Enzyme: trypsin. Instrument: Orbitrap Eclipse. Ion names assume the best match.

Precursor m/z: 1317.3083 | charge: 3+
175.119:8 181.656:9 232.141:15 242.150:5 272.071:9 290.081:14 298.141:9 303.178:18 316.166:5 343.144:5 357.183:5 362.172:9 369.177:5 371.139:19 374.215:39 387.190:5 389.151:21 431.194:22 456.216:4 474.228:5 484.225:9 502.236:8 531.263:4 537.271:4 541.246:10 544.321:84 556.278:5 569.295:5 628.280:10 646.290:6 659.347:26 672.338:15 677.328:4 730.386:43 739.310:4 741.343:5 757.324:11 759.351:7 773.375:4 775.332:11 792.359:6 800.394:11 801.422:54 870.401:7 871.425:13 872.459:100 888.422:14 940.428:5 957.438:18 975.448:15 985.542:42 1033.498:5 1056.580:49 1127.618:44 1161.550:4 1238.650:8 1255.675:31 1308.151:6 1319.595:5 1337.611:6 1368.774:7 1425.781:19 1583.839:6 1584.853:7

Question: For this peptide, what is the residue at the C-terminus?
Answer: R, arginine.

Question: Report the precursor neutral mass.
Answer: The m/z less the proton mass (1.00728), all multiplied by 3, is 3948.903 Da.

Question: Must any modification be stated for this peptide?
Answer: Yes. Reportable: carbamidomethylation on C2 and carbamidomethylation on C21.

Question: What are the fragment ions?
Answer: 175.12 -> y1, 232.14 -> y2, 242.15 -> int LQ, 272.07 -> b2-H2O, 290.08 -> b2, 303.18 -> y3, 316.17 -> int PAF, 362.17 -> int PYT, 371.14 -> b3-H2O, 374.22 -> y4, 387.19 -> int LGSE, 389.15 -> b3, 431.19 -> int PAFD, 484.23 -> b4-H2O, 502.24 -> b4, 541.25 -> b5-H2O, 544.32 -> y6, 628.28 -> b6-H2O, 646.29 -> b6, 659.35 -> y7, 672.34 -> int PAFDLQ, 677.33 -> int PYTPAF, 730.39 -> y8, 757.32 -> b7-H2O, 775.33 -> b7, 801.42 -> y9, 870.40 -> b8-H2O, 872.46 -> y10, 888.42 -> b8, 957.44 -> b9-H2O, 975.45 -> b9, 985.54 -> y11, 1056.58 -> y12, 1127.62 -> y13, 1238.65 -> y14-NH3, 1255.68 -> y14, 1368.77 -> y15, 1425.78 -> y16, 1583.84 -> y18, 1584.85 -> y18 isotope

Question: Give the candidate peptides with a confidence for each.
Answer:
  EC[Carbamidomethyl]VLGSELSPYTPAFDLQQAC[Carbamidomethyl]GTGLQAAIAAADGIAAGR | 0.99

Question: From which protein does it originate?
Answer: Probable acetyl-CoA acyltransferase FadA2 (3-ketoacyl-CoA thiolase) (Beta-ketothiolase) (fadA2, O86361), residues 79 to 117.